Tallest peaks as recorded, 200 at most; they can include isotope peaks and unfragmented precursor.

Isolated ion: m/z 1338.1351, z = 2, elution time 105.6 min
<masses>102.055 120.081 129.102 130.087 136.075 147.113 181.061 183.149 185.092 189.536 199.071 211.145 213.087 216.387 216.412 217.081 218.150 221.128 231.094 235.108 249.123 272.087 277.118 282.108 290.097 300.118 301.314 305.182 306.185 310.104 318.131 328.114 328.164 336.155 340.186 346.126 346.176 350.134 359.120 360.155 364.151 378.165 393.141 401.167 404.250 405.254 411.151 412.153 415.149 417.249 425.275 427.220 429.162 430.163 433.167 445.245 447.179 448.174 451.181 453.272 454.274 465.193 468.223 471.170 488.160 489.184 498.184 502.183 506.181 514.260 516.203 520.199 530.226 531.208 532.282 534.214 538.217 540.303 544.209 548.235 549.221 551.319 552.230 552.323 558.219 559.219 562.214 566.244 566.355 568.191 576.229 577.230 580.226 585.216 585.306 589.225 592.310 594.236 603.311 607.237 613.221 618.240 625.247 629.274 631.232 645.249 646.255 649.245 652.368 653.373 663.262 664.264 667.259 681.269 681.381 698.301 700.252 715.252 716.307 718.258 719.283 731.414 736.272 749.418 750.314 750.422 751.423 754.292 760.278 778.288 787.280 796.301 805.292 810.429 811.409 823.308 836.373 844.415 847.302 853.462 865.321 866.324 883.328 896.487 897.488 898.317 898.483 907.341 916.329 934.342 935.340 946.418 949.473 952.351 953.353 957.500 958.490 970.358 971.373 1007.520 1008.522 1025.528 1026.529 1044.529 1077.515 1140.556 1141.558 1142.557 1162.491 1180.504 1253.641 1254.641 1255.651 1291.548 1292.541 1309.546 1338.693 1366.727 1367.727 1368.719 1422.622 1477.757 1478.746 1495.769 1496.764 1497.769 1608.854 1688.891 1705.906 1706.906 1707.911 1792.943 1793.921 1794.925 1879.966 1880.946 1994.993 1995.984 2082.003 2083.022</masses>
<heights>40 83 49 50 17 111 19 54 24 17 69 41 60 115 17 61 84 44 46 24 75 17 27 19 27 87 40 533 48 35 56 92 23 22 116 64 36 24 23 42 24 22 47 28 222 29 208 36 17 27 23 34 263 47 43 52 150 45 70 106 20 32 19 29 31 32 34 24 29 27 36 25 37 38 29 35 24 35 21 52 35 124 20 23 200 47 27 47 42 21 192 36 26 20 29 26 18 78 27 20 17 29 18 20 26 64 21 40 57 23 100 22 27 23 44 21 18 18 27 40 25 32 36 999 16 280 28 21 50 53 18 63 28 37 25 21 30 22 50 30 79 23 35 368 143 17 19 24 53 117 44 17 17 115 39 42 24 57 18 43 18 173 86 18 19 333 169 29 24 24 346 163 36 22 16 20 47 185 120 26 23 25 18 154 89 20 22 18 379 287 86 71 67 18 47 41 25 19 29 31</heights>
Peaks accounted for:
102.06	a1
120.08	F immonium
129.10	y1-H2O
130.09	y1-NH3
147.11	y1
183.15	int PI-CO
185.09	int SP
199.07	b2-H2O
211.15	int PI
217.08	b2
218.15	y2
221.13	int TF-CO
235.11	int FS
249.12	int TF
272.09	int SDS-H2O
277.12	int EF
290.10	int SDS
305.18	y3
306.19	y3 iso1
318.13	a3
328.11	b3-H2O
328.16	int FPT-H2O
336.16	int TFS
340.19	int PIE
346.13	b3
346.18	int FPT
350.13	int FSD
360.16	int ETF-H2O
378.17	int ETF
404.25	y4
405.25	y4 iso1
427.22	int SPIE
429.16	b4-H2O
430.16	b4-H2O iso1
445.25	int PTFV
451.18	int TFSD
453.27	int PIEI
454.27	int PIEI iso1
551.32	y5
552.32	y5 iso1
566.24	a5
566.36	int PIEII
576.23	b5-H2O
577.23	b5-H2O iso1
594.24	b5
603.31	int PTFVSA
652.37	y6
653.37	y6 iso1
663.26	b6-H2O
664.26	b6-H2O iso1
681.27	b6
681.38	int PIEIID
731.41	y7-H2O
749.42	y7
750.42	y7 iso1
751.42	y7 iso2
778.29	b7-H2O
796.30	b7
853.46	y15++
865.32	b8-H2O
866.32	b8-H2O iso1
883.33	b8
896.49	y8
897.49	y8 iso1
952.35	b9-H2O
953.35	b9-H2O iso1
970.36	b9
1007.52	y9-H2O
1008.52	y9-H2O iso1
1025.53	y9
1026.53	y9 iso1
1140.56	y10
1141.56	y10 iso1
1142.56	y10 iso2
1162.49	b11-H2O
1180.50	b11
1253.64	y11
1254.64	y11 iso1
1255.65	y11 iso2
1309.55	b12
1366.73	y12
1367.73	y12 iso1
1368.72	y12 iso2
1422.62	b13
1477.76	y13-H2O
1495.77	y13
1496.76	y13 iso1
1497.77	y13 iso2
1608.85	y14
1688.89	y15-NH3
1705.91	y15
1706.91	y15 iso1
1707.91	y15 iso2
1792.94	y16
1879.97	y17
1994.99	y18
1995.98	y18 iso1
Best match: ESETFSDSSPIEIIDEFPTFVSAK (99%)
Mods: none
Calculated mass: 2674.2538 Da
Mass error: +0.7 ppm
Backbone bonds with an ion: 21 of 23
Protein match: Reticulon-4 (Rtn4, Q99P72)
Position in protein: 831-854
Stretches of unproven order: E1-S2, T4-F5

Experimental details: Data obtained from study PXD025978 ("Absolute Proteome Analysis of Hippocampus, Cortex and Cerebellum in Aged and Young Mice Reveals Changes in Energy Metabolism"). organism=Mus musculus. The protease here was trypsin. The spectra come from Q Exactive HF, and fragmentation was by HCD.